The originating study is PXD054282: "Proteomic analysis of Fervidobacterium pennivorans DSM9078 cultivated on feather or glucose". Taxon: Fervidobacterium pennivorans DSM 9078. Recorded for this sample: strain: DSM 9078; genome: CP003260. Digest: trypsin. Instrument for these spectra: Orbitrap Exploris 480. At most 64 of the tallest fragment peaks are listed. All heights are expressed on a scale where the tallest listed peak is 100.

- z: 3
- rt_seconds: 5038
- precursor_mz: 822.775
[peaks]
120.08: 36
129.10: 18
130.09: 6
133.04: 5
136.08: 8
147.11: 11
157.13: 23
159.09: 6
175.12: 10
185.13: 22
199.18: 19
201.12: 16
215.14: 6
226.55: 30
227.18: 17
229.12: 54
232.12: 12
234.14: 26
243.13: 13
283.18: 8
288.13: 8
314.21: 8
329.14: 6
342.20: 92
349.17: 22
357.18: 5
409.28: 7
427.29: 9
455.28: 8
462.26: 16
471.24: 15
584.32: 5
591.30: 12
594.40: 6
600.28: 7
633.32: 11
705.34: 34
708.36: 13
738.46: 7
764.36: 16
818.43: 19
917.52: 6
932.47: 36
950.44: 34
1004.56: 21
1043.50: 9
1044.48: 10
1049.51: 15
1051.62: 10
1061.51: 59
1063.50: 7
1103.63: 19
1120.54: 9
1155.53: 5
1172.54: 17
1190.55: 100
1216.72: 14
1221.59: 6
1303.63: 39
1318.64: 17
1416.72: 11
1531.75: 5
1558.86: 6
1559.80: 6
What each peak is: 175.12 = y1; 633.32 = y5; 764.36 = y6; 950.44 = y7; 1049.51 = y8; 1120.54 = y9; 1221.59 = y10; 1318.64 = y11; 708.36 = y12++; 185.13 = b2; 1051.62 = b11; 157.13 = a2; 159.09 = W immonium
Putative peptide: ALEPGKVVLSGPPTAVWMEETVR
Confidence: good, 90%
Alternative assignments: -
Mods: none
Elemental formula: C111H180N28O33S
Calculated mass: 2465.2988 Da
Matched intensity: 17%
Cleavages seen: 10 of 22
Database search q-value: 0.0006
Source protein: Uncharacterized protein (Ferpe_0543, H9UAY8)
Location: 119-141
Protein's organism: Fervidobacterium pennivorans
Order taken from the database: A1-L2, E3-G11, E19-V22
Looks chimeric with: LDLLEENLNELDSK, 2+, precursor 822.92. Ions: 147.11 = y1; 229.12 = b2; 234.14 = y2; 342.20 = b3; 349.17 = y3; 455.28 = b4; 462.26 = y4; 584.32 = b5; 591.30 = y5; 705.34 = y6; 818.43 = y7; 932.47 = y8; 1061.51 = y9; 1190.55 = y10; 1303.63 = y11; 1416.72 = y12; 1531.75 = y13